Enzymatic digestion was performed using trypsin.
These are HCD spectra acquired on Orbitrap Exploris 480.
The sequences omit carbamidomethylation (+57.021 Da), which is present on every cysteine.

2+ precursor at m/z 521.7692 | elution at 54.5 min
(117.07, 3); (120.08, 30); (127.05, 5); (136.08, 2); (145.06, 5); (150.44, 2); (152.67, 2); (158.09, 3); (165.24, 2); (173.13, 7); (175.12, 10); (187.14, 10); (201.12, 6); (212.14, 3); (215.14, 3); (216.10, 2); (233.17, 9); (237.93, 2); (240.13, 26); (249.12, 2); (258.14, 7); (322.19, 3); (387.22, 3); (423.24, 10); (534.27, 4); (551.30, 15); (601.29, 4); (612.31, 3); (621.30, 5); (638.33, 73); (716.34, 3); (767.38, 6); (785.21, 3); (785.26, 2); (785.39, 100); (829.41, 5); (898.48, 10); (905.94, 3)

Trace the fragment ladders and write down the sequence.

Charge 2+ and m/z 521.7692 put the neutral mass of the precursor at 1041.524 Da.

The y series goes from the C-terminus, and its starting value is water plus a proton (19.018):
y1 175.12: +156.10 = R
y2 322.19: +147.07 = F
y3 423.24: +101.05 = T
y4 551.30: +128.06 = Q
y5 638.33: +87.03 = S
y6 785.39: +147.06 = F
y7 898.48: +113.09 = L/I
The whole peptide (MH+) lies 144.05 above the last y ion, matching a gap, perhaps G + S

From the N-terminus, the b series, with one proton (1.007) as its origin:
b2 145.06: +144.05 = a gap, perhaps G + S
b3 258.14: +113.08 = L/I

Sequence with mass gaps: <gap 144.05>LFSQTFR. Leu and Ile weigh the same, so both are written L.

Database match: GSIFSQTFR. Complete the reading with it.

GS accounts for the 144.05 gap (calc. 144.053).
Whole peptide: calculated 1041.524 Da, measured 1041.524.

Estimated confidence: very high
Interpreted peaks:
785.39 y6
638.33 y5
120.08 immonium F
240.13 b3-H2O
551.30 y4
898.48 y7
175.12 y1
423.24 y3
173.13 internal-SI-CO
258.14 b3
767.38 y6-H2O
201.12 internal-SI
621.30 y5-NH3
127.05 b2-H2O
145.06 b2
534.27 y4-NH3
322.19 y2
117.07 a2
158.09 y1-NH3
249.12 internal-TF
216.10 internal-SQ